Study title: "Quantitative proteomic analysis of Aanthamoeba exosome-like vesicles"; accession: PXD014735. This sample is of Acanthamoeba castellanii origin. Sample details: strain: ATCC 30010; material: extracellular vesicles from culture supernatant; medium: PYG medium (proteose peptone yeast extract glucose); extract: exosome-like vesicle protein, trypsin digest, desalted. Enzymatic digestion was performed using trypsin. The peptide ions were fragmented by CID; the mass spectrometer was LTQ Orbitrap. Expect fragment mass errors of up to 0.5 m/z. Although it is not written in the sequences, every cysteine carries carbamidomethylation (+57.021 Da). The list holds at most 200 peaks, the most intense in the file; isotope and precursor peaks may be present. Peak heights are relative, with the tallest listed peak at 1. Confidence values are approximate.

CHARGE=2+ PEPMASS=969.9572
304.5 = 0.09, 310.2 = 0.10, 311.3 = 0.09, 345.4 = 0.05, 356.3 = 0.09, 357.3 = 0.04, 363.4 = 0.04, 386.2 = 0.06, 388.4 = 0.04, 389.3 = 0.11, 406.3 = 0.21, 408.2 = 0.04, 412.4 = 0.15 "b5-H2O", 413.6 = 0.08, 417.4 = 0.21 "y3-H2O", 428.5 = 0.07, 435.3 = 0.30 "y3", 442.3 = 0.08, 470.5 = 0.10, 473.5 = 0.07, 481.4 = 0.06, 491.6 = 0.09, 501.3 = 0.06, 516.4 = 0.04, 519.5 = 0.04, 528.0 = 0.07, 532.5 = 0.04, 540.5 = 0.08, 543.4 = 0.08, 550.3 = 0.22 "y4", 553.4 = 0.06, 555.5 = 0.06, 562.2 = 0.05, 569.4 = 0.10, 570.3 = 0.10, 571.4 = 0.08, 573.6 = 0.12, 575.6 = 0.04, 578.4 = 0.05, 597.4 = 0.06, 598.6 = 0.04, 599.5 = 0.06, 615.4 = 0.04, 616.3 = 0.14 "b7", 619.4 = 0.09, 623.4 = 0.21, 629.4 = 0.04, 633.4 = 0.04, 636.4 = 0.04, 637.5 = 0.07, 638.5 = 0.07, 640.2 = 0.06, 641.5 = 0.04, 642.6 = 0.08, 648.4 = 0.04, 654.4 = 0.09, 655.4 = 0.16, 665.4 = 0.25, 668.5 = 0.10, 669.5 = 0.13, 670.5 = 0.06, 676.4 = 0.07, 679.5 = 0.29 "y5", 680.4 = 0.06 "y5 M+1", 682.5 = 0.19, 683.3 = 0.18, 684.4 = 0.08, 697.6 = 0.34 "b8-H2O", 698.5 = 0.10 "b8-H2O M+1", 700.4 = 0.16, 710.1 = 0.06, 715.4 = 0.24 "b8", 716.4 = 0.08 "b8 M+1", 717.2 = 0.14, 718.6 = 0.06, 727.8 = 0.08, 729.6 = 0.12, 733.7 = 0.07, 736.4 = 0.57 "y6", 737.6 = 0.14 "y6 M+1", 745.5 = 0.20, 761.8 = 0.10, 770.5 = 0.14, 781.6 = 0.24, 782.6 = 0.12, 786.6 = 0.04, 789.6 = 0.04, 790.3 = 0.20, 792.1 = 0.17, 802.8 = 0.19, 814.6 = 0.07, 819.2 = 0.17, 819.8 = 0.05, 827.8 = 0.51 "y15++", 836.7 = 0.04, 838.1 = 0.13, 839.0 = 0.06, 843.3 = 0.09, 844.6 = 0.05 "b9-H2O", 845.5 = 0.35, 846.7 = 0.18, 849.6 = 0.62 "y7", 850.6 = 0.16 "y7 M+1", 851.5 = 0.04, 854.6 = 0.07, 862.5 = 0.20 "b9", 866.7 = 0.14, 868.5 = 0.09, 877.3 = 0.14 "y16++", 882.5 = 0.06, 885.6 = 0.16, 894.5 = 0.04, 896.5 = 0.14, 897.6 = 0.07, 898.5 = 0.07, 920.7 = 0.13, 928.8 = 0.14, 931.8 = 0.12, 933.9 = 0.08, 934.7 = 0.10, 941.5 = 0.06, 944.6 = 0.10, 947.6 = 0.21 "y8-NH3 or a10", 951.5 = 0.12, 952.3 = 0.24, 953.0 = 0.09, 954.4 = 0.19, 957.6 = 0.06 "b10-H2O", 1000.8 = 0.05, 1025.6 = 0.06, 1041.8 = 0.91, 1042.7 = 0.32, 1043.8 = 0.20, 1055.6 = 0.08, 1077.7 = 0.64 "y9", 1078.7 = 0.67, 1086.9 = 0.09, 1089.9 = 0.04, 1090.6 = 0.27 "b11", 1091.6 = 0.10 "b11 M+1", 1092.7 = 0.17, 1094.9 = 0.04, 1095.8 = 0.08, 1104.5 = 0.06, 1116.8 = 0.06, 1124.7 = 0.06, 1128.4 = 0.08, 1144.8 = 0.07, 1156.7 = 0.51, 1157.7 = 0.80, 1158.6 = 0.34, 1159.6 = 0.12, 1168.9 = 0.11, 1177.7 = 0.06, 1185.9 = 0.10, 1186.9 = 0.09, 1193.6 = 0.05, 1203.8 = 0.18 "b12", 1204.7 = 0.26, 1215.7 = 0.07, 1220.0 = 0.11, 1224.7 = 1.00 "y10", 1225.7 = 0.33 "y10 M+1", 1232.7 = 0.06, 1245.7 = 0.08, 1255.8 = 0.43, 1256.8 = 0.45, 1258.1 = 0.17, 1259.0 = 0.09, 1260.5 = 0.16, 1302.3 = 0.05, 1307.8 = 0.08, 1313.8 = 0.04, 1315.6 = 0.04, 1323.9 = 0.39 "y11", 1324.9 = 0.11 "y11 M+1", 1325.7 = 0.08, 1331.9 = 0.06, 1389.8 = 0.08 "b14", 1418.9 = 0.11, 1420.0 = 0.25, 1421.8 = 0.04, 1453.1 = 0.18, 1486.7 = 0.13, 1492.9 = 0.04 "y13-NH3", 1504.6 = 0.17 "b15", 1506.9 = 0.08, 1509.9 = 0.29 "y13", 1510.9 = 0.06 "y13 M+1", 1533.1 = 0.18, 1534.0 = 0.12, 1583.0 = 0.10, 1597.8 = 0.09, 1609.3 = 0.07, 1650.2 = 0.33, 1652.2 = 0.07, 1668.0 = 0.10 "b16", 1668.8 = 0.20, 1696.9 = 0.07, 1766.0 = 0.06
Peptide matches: {"GEVGSGEVFLDLGEDYPR": 0.99}
Mods: none | Formula: C85H127N21O31 | Calculated mass: 1937.9007 Da | Precursor error: -0.4 ppm | Intensity explained: 30% | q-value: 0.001 | Protein: Leucine aminopeptidase 3, putative (ACA1_369160, L8GY57) | Location: 41-58